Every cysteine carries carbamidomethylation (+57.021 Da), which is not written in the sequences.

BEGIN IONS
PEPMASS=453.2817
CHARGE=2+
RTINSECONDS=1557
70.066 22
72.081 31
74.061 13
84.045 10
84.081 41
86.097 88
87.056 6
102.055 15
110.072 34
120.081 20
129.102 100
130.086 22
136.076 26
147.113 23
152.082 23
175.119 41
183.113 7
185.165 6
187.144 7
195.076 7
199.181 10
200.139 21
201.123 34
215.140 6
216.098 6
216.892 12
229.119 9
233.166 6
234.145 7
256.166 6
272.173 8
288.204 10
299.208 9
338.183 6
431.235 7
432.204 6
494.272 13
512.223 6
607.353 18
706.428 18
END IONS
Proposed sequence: AKVIYVGR (firm)
PTMs: none; Elemental formula: C42H72N12O10; Monoisotopic mass: 904.5494 Da; Error: -0.7 ppm; Matched intensity: 41%; Bonds covered: 4 of 7; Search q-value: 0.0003; Organism: Mus musculus
Peak assignments:
72.081 → imm V
84.081 → imm K-NH3
86.097 → imm L/I
136.076 → imm Y
175.119 → y1
183.113 → b2-NH3
200.139 → b2
299.208 → b3
494.272 → y4
607.353 → y5
706.428 → y6

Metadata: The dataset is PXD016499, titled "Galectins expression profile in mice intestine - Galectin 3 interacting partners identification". The sample was obtained from Mus musculus. Sample conditions: strain: C57BL/6; material: jejunum enterocytes. The peptides result from digestion with trypsin. Fragmented by HCD.